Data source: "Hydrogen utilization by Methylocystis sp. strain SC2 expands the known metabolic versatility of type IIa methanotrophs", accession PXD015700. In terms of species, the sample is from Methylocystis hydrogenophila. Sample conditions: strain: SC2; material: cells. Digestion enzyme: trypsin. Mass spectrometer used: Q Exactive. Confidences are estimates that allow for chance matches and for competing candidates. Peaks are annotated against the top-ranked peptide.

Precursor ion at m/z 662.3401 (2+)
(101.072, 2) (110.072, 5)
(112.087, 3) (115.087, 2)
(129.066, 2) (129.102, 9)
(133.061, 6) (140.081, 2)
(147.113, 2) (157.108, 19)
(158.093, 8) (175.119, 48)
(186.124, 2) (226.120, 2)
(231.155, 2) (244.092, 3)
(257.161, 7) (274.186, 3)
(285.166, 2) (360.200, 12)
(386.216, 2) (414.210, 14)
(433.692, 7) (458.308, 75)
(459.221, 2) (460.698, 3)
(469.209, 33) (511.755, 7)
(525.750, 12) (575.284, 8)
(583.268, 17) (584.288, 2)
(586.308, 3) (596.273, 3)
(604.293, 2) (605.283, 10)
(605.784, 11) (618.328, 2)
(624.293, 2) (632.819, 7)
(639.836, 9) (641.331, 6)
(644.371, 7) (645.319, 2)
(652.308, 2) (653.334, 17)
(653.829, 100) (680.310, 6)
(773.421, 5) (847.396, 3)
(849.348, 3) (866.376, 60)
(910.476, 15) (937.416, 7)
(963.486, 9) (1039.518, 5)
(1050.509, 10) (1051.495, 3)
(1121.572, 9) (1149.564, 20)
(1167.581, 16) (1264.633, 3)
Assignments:
| m/z | ion |
|---|---|
| 101.07 | imm Q |
| 110.07 | imm H |
| 112.09 | imm R-NH3 |
| 157.11 | y_1-H2O |
| 158.09 | y_1-NH3 |
| 175.12 | y_1 |
| 257.16 | y_2-NH3 |
| 274.19 | y_2 |
| 285.17 | b_2 |
| 386.22 | a_3 |
| 414.21 | b_3 |
| 433.69 | b_7^2 |
| 458.31 | y_4 |
| 460.70 | b_8-NH3^2 |
| 469.21 | b_8^2 |
| 511.76 | y_9-NH3^2 |
| 525.75 | b_9^2 |
| 575.28 | b_10^2 |
| 584.29 | y_10^2 |
| 644.37 | y_6 |
| 653.33 | p-H2O^2 |
| 653.83 | p-NH3^2 |
| 680.31 | b_5 |
| 773.42 | y_7 |
| 849.35 | b_7-NH3 |
| 866.38 | b_7 |
| 910.48 | y_8 |
| 937.42 | b_8 |
| 1039.52 | y_9 |
| 1050.51 | b_9 |
| 1121.57 | a_10 |
| 1149.56 | b_10 |
| 1167.58 | y_10 |
Best candidate: RQEHEADAIVR
Certainty: 99%
Modified residues: none
Chemical formula: C54H90N20O19
Theoretical neutral mass: 1322.6691 Da
Share of listed intensity explained: 80%
Bond coverage: 9 of 10
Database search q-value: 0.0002
Precursor neutral mass: 1322.666 Da
Order not shown by the fragments: A6-D7